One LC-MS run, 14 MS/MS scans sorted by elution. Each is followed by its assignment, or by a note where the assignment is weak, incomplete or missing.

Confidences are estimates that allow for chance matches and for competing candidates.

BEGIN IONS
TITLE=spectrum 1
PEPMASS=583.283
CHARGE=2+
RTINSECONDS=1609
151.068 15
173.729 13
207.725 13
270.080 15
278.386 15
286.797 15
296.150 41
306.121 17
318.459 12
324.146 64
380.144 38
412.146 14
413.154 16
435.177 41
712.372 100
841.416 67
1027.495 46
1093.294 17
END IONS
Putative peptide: HWEPTPQNR via the M+1 peak (probable, 85%)
Modified residues: none
Molecular formula: C51H73N17O15
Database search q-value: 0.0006
Order not fixed by the main ion series: P4-R9
Fragment assignments: a_2 296.150, b_2 324.146, b_3-H2O 435.177, y_6 712.372, y_7 841.416, y_8 1027.495

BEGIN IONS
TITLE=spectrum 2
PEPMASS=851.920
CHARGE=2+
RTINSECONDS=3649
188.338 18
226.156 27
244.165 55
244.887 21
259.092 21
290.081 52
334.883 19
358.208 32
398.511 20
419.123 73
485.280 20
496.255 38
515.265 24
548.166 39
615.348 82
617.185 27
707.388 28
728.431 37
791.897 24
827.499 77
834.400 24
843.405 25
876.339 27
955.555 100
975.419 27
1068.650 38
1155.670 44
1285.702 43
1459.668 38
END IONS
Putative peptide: not identified

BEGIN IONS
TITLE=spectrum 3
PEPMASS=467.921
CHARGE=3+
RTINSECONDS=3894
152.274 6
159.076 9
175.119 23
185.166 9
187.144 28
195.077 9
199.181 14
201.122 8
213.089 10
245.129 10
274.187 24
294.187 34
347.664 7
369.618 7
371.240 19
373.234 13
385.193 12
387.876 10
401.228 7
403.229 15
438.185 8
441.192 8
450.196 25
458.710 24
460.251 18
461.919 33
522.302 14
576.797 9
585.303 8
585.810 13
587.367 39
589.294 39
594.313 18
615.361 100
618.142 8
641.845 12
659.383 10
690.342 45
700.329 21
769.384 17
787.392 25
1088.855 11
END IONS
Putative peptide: TLRPFPTEE(+57.02)VR (possible, 40%); TLRPFPTE(+57.02)EVR (unlikely, 35%)
Fragment assignments (best match): y_1 175.119, a_2 187.144, internal PF 245.129, y_2 274.187, b_3 371.240, y_6-H2O 2+ 385.193, internal RPF 401.228, y_3 460.251, parent-H2O 3+ 461.919, y_9-H2O 2+ 585.303, a_5 587.367, y_4 589.294, y_9 2+ 594.313, b_5 615.361, y_10-H2O 2+ 641.845, y_5 690.342, y_6-H2O 769.384, y_6 787.392

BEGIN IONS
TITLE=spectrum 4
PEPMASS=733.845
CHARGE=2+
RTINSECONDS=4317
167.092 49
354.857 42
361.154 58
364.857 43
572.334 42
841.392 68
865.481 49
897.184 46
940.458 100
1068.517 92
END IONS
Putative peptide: unassigned

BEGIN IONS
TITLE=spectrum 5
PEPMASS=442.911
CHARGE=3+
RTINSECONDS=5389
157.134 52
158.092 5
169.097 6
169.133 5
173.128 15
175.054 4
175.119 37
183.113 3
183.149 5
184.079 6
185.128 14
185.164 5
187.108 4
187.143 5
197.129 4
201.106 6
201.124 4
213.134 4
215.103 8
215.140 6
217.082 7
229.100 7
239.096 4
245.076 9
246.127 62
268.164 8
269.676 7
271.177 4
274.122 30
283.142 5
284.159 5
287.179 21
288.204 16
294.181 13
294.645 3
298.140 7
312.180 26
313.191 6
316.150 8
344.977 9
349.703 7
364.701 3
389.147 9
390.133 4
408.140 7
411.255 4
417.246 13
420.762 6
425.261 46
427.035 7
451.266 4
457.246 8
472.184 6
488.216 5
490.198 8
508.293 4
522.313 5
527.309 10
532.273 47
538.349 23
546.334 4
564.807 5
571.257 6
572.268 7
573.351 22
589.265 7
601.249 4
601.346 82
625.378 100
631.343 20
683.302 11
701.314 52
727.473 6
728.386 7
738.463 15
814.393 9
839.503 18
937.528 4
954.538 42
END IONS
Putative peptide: VC(+71.04)VDTISLLHR (likely, 75%)
Fragment assignments: y_1-NH3 158.092, internal IS-CO 173.128, y_1 175.119, internal IS-H2O 183.113, internal VD-CO 187.108, internal TI-CO 187.143, internal TI-H2O 197.129, internal IS 201.124, y_3 2+ 213.134, internal VD 215.103, internal TI 215.140, internal DT 217.082, a_2 246.127, y_4 2+ 269.676, b_2 274.122, internal VDT-H2O 298.140, y_2 312.180, y_5 2+ 313.191, internal VDT 316.150, internal C(+71.04)VD 389.147, y_7-H2O 2+ 411.255, y_3 425.261, internal SLLH 451.266, b_4 488.216, internal C(+71.04)VDT 490.198, y_9 2+ 527.309, y_4 538.349, b_5-H2O 571.257, b_5 589.265, y_5 625.378, y_6 738.463, y_7 839.503, y_8 954.538

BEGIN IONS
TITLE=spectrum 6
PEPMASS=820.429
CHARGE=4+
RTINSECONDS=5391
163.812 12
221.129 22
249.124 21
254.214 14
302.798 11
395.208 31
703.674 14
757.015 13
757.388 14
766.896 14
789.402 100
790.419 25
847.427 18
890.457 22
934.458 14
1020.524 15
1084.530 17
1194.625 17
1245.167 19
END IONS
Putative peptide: TFVEIAKDRPKPVQQYDQGSVTPETTVSR via the M+2 peak (possible, 60%)
Fragment assignments: a_2 221.129, b_2 249.124, y_7 2+ 395.208, y_7 789.402, y_8 890.457

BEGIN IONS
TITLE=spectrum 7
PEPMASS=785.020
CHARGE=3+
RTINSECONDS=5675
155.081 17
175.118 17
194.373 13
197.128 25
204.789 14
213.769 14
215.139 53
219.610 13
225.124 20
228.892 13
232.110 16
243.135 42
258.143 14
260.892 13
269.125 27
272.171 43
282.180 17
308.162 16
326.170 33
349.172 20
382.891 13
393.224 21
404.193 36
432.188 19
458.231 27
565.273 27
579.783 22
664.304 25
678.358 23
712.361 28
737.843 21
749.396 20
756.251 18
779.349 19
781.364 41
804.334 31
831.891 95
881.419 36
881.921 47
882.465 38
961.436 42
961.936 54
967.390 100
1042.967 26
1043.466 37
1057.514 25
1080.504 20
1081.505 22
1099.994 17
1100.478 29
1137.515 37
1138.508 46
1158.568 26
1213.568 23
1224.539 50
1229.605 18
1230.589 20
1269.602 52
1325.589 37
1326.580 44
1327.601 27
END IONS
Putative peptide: GPNYC(+57.02)VTSAC(+71.04)ATGNHAIGDAFR (likely, 75%)
Fragment assignments: b_2 155.081, y_1 175.118, b_3 269.125, y_3 393.224, a_4 404.193, b_4 432.188, y_5 565.273, y_11 2+ 579.783, y_6 678.358, y_14 2+ 737.843, y_7 749.396, parent-NH3 3+ 779.349, y_15 2+ 781.364, y_16 2+ 831.891, y_17 2+ 881.419, y_17 2+ iso1 881.921, y_18 2+ 961.436, y_18 2+ iso1 961.936, y_19 2+ 1042.967, y_19 2+ iso1 1043.466, y_10 1057.514, y_20 2+ 1099.994, y_11 1158.568, y_12 1229.605

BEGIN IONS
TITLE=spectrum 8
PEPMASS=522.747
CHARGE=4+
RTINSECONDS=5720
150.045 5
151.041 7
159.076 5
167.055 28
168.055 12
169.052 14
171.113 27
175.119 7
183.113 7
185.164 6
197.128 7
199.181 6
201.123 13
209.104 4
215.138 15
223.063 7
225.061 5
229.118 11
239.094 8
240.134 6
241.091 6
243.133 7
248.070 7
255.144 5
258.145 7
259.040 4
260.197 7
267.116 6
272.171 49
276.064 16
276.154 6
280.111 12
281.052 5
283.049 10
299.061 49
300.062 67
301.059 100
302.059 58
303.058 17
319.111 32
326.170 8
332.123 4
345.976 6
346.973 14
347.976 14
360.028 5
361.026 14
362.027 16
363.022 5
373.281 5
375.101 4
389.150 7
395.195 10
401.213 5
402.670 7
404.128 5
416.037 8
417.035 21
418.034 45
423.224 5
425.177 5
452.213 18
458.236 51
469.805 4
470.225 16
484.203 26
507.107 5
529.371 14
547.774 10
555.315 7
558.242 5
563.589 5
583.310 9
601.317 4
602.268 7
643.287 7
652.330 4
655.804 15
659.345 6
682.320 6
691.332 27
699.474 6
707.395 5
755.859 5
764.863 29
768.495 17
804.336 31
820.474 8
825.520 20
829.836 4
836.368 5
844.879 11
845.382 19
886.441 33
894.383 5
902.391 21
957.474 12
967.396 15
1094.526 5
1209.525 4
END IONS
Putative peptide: GIIDC(+57.02)FATDHAPHQTFEK via the M+1 peak (confident, 99%)
Modified residues: carbamidomethylation on C5
Molecular formula: C92H135N25O29S
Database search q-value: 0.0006
Order not fixed by the main ion series: G1-I2, T8-D9, Q14-T15, E17-K18
Fragment assignments: b_2 171.113, y_2-H2O 258.145, y_2 276.154, y_6 2+ 395.195, y_3 423.224, y_9 2+ 547.774, y_14 3+ 563.589, y_5 652.330, y_11 2+ 655.804, y_12-H2O 2+ 682.320, y_12 2+ 691.332, y_13-H2O 2+ 755.859, y_13 2+ 764.863, y_14-NH3 2+ 836.368, y_14 2+ 844.879, y_14 2+ iso1 845.382, y_7 886.441, y_15 2+ 902.391, y_8 957.474, y_9 1094.526

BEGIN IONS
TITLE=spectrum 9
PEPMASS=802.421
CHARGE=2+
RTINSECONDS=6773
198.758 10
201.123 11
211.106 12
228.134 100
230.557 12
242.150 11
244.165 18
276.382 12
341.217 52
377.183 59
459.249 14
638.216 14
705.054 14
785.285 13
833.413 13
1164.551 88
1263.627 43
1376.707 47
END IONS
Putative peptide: VQLVGD(+57.02)DLFTTNPK (unlikely, 20%); VQLVGDD(+57.02)LFTTNPK (unlikely, 20%)
Fragment assignments (best match): b_2-NH3 211.106, b_2 228.134, internal QL 242.150, y_2 244.165, b_3 341.217, y_4 459.249, y_10 1164.551, y_11 1263.627, y_12 1376.707

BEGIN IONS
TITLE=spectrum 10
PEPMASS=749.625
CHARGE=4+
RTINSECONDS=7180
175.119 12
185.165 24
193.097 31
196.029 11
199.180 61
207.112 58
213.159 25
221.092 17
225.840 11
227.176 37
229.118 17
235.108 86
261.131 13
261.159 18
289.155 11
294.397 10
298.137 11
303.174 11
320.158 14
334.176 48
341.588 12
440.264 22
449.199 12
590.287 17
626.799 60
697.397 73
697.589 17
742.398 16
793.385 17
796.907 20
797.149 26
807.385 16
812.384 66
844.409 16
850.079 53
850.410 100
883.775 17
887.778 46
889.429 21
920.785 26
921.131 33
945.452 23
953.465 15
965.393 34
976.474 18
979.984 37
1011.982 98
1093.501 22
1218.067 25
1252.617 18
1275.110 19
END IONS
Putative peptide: YAVIIGEDEVKNQEVTIKDMETGEQR via the M+1 peak (probable, 90%)
Modified residues: none
Molecular formula: C127H208N34O47S
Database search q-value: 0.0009
Order not fixed by the main ion series: Y1-A2, E7-V10, N12-I17, D19-E21, T22-E24
Fragment assignments: y_1 175.119, a_2 207.112, b_2 235.108, y_2 303.174, b_3 334.176, y_5 590.287, y_20 3+ 793.385, y_21 3+ 812.384, y_22 3+ 850.079, y_22 3+ iso1 850.410, y_23 3+ 887.778, y_15 2+ 889.429, y_24 3+ 920.785, y_16 2+ 953.465, y_8 965.393, y_9 1093.501, y_21 2+ 1218.067

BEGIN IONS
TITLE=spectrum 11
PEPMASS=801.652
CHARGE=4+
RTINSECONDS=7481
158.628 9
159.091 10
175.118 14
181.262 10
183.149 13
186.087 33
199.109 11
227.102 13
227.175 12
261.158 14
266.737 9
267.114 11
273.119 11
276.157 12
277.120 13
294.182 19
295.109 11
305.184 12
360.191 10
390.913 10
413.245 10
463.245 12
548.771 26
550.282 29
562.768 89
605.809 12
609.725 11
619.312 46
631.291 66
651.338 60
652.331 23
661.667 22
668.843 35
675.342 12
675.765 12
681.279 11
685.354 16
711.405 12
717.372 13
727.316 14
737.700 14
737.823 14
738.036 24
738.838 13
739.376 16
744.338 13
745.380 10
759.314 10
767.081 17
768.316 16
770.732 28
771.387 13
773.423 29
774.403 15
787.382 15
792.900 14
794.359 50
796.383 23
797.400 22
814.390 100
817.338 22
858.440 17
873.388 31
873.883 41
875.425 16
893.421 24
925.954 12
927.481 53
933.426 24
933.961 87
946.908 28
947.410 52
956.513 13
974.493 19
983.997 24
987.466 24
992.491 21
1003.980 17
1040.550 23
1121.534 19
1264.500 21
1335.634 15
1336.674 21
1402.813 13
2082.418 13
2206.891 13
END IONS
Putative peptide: KAGWEATGWHIVPPVHTDVEVVYPEEEK via the M+1 peak (confident, 99%)
Modified residues: none
Molecular formula: C148H216N36O44
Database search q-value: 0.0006
Order not fixed by the main ion series: K1-W9, P14-V15, H16-T17, P24-E26, E27-K28
Fragment assignments: Imm-W 159.091, y_2 276.157, internal VPP 294.182, internal VYP 360.191, b_10 2+ 562.768, b_11 2+ 619.312, y_5 631.291, b_18 3+ 661.667, b_12 2+ 668.843, b_13 2+ 717.372, b_20 3+ 737.700, b_20 3+ iso1 738.036, y_19 3+ 739.376, b_21 3+ 770.732, y_13 2+ 787.382, y_6 794.359, y_7-H2O 875.425, y_7 893.421, b_17-NH3 2+ 925.954, y_16 2+ 933.961, y_8-H2O 974.493, b_9 987.466, y_8 992.491, y_9 1121.534, y_11 1335.634, b_12 1336.674

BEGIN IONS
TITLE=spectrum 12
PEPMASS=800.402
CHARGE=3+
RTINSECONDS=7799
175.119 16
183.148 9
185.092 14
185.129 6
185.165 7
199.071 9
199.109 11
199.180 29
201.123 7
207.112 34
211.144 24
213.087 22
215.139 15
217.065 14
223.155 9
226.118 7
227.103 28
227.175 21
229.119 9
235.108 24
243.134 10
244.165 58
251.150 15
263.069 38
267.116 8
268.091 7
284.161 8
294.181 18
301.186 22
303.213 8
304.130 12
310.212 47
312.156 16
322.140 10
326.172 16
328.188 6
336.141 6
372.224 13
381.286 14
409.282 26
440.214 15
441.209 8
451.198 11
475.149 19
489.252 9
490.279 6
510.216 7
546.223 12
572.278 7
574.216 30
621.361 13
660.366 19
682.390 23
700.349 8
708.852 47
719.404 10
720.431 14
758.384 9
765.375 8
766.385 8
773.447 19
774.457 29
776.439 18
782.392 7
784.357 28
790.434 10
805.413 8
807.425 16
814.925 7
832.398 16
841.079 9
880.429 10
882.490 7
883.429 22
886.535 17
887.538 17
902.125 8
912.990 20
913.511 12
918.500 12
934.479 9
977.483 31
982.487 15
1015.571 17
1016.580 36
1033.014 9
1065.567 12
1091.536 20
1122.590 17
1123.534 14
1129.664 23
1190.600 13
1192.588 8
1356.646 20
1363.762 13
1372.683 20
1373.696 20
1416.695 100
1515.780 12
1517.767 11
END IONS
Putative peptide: M(+15.99)DPDVPLVVPEVNPEDVKDFK via the M+1 peak (confident, 99%)
Modified residues: oxidation on M1
Molecular formula: C107H168N24O36S
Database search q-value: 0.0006
Order not fixed by the main ion series: M1-D2, P3-D4, P6-L7, P10-E11, E15-D19, F20-K21
Fragment assignments: b_2-CH4SO 199.071, b_2 263.069, y_2 294.181, internal VPL 310.212, internal PDV 312.156, internal VPE 326.172, internal VPLV 409.282, internal PEVN 440.214, b_4 475.149, y_8 2+ 489.252, b_5-CH4SO 510.216, a_5 546.223, b_5 574.216, internal PDVPLV 621.361, y_12-NH3 2+ 700.349, y_12 2+ 708.852, y_13 2+ 758.384, b_7 784.357, y_7 880.429, b_8 883.429, y_16 2+ 912.990, y_8 977.483, b_9 982.487, y_9 1091.536, y_10 1190.600, y_12 1416.695, y_13 1515.780

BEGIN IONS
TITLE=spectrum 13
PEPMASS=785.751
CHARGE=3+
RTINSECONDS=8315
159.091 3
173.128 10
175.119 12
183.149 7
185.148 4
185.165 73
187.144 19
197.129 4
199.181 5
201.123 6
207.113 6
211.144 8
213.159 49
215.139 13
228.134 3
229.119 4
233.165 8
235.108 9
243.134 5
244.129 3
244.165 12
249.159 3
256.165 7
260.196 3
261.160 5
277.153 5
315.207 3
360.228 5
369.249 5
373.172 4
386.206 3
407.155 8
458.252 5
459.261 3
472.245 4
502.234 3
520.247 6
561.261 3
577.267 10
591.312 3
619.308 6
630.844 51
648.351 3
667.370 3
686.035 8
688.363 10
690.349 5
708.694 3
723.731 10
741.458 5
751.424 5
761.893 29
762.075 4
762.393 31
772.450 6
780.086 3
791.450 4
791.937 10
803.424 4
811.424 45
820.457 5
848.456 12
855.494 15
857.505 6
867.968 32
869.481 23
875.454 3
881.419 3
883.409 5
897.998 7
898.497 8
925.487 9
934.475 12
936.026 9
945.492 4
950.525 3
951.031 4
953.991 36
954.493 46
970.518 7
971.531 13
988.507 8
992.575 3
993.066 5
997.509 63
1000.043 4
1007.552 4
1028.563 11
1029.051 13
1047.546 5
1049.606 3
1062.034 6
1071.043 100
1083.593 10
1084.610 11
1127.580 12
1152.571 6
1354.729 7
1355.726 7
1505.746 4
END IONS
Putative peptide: VLFSGDIVFDGRLPFLGSGNSR via the M+2 peak (confident, 99%)
Modified residues: none
Molecular formula: C107H165N29O31
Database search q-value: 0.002
Order not fixed by the main ion series: G11-L13, P14-F15, S18-S21
Fragment assignments: y_1 175.119, internal LP-CO 183.149, a_2 185.165, internal DI-CO 201.123, internal FS-CO 207.113, internal LP 211.144, b_2 213.159, internal DI 229.119, internal LF-CO 233.165, internal FS 235.108, internal LF 261.160, b_3 360.228, internal SGDI 373.172, internal FSGD 407.155, y_5-H2O 502.234, y_5 520.247, y_6 577.267, a_6 591.312, b_6 619.308, y_12 2+ 630.844, y_13 2+ 688.363, y_7 690.349, y_14 2+ 761.893, y_14 2+ iso1 762.393, y_15 2+ 811.424, y_16 2+ 867.968, y_17 2+ 925.487, y_9 934.475, y_18 2+ 953.991, y_18 2+ iso1 954.493, y_19-H2O 2+ 988.507, y_19 2+ 997.509, y_20-H2O 2+ 1062.034, y_20 2+ 1071.043, y_21 2+ 1127.580, y_14-NH3 1505.746

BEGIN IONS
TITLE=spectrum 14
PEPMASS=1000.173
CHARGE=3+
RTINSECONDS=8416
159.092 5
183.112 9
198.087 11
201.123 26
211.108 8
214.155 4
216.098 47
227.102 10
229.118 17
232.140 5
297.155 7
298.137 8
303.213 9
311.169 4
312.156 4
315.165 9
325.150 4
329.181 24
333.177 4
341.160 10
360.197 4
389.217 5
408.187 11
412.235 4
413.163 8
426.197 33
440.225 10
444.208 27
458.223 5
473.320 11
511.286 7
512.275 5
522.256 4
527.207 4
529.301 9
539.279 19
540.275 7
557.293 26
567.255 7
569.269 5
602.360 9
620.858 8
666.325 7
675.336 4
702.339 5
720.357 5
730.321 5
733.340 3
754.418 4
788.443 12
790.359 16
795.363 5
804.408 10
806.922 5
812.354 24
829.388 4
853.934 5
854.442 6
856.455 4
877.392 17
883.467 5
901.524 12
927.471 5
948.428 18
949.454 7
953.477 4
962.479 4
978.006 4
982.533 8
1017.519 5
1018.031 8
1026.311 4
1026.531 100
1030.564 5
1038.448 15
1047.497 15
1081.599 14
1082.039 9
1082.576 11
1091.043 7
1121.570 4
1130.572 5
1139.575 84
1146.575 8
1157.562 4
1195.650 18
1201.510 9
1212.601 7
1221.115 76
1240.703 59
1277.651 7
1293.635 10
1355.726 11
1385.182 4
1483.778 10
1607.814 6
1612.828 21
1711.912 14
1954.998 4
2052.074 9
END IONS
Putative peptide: EVSQIYPEPGWVEQDPLELWEAVRK via the M+1 peak (confident, 99%)
Modified residues: none
Molecular formula: C138H205N33O42
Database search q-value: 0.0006
Order not fixed by the main ion series: E1-V2, S3-Q4, G10-W11, P16-L17, A22-V23, R24-K25
Fragment assignments: Imm-W 159.092, internal SQ-H2O 198.087, a_2 201.123, b_2-H2O 211.108, internal SQ 216.098, internal PE 227.102, b_2 229.118, internal VSQ-H2O 297.155, b_3-H2O 298.137, y_2 303.213, internal SQI-H2O 311.169, internal VSQ 315.165, internal SQI 329.181, internal PGW 341.160, b_4-H2O 426.197, b_4 444.208, y_4 473.320, a_5 529.301, b_5-H2O 539.279, b_5 557.293, internal PEPGW 567.255, internal PGWVE 569.269, y_5 602.360, y_10 2+ 620.858, internal PEPGWV 666.325, b_6-H2O 702.339, b_6 720.357, y_6 788.443, y_13 2+ 806.922, y_14 2+ 856.455, y_7 901.524, y_16 2+ 978.006, y_17-H2O 2+ 1017.519, y_17-NH3 2+ 1018.031, y_17 2+ 1026.531, y_8 1030.564, y_18-H2O 2+ 1082.039, y_18 2+ 1091.043, y_19-H2O 2+ 1130.572, y_19 2+ 1139.575, y_20-NH3 2+ 1212.601, y_20 2+ 1221.115, y_10 1240.703, y_21 2+ 1277.651, y_11 1355.726, y_23 2+ 1385.182, y_12 1483.778, y_13 1612.828, y_14 1711.912, y_16 1954.998, y_17 2052.074

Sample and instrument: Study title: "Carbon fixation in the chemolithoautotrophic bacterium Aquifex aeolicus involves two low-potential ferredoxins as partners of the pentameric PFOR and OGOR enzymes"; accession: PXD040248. The sample under study is from Aquifex aeolicus. Recorded for this sample: strain: VF5; material: cells; medium: SME mineral medium with H2/CO2 and thiosulfate; time: late exponential phase; extract: soluble fraction. The proteins underwent trypsin digestion. Setup: Q Exactive, HCD.